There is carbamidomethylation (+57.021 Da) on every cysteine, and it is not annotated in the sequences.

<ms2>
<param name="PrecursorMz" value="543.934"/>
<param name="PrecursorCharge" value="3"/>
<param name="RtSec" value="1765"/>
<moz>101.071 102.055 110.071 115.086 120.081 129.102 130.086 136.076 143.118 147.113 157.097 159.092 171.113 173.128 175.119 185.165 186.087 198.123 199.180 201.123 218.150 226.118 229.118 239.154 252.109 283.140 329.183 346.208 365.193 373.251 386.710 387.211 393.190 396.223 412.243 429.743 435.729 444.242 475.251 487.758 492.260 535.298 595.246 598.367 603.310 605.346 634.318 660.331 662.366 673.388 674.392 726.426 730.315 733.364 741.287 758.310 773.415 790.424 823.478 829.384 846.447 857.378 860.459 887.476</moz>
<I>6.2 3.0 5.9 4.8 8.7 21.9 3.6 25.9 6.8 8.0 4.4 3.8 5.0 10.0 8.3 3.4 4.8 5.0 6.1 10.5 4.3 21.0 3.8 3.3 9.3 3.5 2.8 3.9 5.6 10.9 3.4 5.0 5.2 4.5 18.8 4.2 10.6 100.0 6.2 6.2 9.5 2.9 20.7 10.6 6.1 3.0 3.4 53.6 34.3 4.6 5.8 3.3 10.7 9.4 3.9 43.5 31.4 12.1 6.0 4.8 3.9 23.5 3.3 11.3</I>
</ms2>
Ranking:
  NHLDDYVIGQEQAK | 99%
Molecular formula: C70H108N20O25
Theoretical neutral mass: 1628.7794 Da
Intensity explained: 45%
Bond coverage: 11 of 13
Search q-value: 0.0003
Neutral mass: 1628.780 Da
Stretches of unproven order: N1-H2
What each peak is: 147.113 -> y1+ | 218.150 -> y2+ | 346.208 -> y3+ | 475.251 -> y4+ | 603.310 -> y5+ | 660.331 -> y6+ | 773.415 -> y7+ | 387.211 -> y7++ | 252.109 -> b2+ | 365.193 -> b3+ | 595.246 -> b5+ | 758.310 -> b6+ | 857.378 -> b7+ | 129.102 -> y1-H2O+ | 130.086 -> y1-NH3+ | 201.123 -> y2-NH3+ | 329.183 -> y3-NH3+ | 741.287 -> b6-NH3+ | 730.315 -> a6+ | 829.384 -> a7+ | 101.071 -> imm(Q) | 102.055 -> imm(E) | 110.071 -> imm(H) | 136.076 -> imm(Y)

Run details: Protein cleavage by trypsin. Instrument and fragmentation method: Orbitrap Exploris 480, HCD.